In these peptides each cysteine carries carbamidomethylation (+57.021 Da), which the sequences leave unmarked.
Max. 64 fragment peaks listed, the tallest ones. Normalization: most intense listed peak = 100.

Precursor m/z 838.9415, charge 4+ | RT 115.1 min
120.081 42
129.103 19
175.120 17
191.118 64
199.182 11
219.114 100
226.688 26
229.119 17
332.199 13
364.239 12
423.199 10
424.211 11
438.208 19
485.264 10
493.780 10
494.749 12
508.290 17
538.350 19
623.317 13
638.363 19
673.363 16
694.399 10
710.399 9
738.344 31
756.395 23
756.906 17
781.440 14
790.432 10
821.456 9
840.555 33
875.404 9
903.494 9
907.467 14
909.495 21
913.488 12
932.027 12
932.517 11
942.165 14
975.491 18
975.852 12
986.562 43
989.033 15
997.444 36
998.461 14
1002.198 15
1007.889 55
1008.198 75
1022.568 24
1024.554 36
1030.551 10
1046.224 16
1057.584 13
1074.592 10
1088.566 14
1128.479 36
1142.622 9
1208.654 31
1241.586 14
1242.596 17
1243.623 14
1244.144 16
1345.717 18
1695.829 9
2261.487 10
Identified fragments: 175.120 -> y1 +R, 538.350 -> y4 +ILH, 710.399 -> y6 +GD, 781.440 -> y7 +A, 909.495 -> y8 +Q, 1022.568 -> y9 +L, 1208.654 -> y10 +W, 1345.717 -> y11 +H, 673.363 -> y11++, 903.494 -> y15++, 932.027 -> y16++ +G, 989.033 -> y17++ +N, 1024.554 -> y18++ +A, 1142.622 -> y20++ +HV, 975.491 -> y26+++, 219.114 -> b2 +AF, 332.199 -> b3 +L, 191.118 -> a2, 364.239 -> internal LLH, 423.199 -> internal PTSH, 623.317 -> internal PTSHLS, 120.081 -> imm F
Candidates, best first:
1. AFLPTSHLSDHVANGPLLHHWLQAGDILHR (confidence 0.99)
PTMs: none; Molecular formula: C153H230N46O40; Error: -0.3 ppm; Backbone bonds with an ion: 16 of 29; Species: Homo sapiens; Precursor neutral mass: 3351.737 Da

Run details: organism=Homo sapiens. Sample details: strain: HEK293T; material: nuclear extract; extract: pull-down with biotinylated G4-containing core promoter DNA; treatment: vehicle (DMSO). Digestion enzyme: trypsin. Which instrument and fragmentation? Orbitrap Exploris 480 and HCD.